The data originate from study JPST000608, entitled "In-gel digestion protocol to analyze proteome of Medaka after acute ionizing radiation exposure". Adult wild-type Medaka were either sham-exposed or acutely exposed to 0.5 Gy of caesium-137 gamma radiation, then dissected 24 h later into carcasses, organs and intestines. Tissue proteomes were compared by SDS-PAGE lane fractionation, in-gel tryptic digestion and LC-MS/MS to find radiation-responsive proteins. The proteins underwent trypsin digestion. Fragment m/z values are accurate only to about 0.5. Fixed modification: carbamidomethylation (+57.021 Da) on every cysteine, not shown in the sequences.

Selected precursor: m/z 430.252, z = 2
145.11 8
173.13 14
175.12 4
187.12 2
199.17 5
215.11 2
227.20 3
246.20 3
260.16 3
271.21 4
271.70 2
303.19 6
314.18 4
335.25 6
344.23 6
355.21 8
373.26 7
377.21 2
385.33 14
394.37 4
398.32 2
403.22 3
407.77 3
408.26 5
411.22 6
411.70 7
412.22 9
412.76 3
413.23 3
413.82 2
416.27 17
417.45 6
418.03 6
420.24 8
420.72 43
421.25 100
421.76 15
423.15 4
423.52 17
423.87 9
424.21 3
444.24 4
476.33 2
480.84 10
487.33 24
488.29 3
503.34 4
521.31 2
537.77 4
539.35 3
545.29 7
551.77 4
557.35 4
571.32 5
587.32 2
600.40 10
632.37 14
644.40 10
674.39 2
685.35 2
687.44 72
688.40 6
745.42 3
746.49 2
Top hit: TASLALQR, high, 99%
Modifications: none; Molecular formula: C36H66N12O12; Backbone bonds with an ion: 6 of 7; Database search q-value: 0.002; Neutral mass: 858.489 Da; Order not fixed by the main ion series: T1-A2
Fragment assignments: 175.12 -> y1+; 303.19 -> y2+; 416.27 -> y3+; 487.33 -> y4+; 600.40 -> y5+; 687.44 -> y6+; 173.13 -> b2+; 260.16 -> b3+; 373.26 -> b4+; 444.24 -> b5+; 557.35 -> b6+; 685.35 -> b7+; 398.32 -> y3-H2O+; 355.21 -> b4-H2O+; 539.35 -> b6-H2O+; 145.11 -> a2+; 421.25 -> parent-H2O++; 417.45 -> y3+ iso1; 488.29 -> y4+ iso1; 688.40 -> y6+ iso1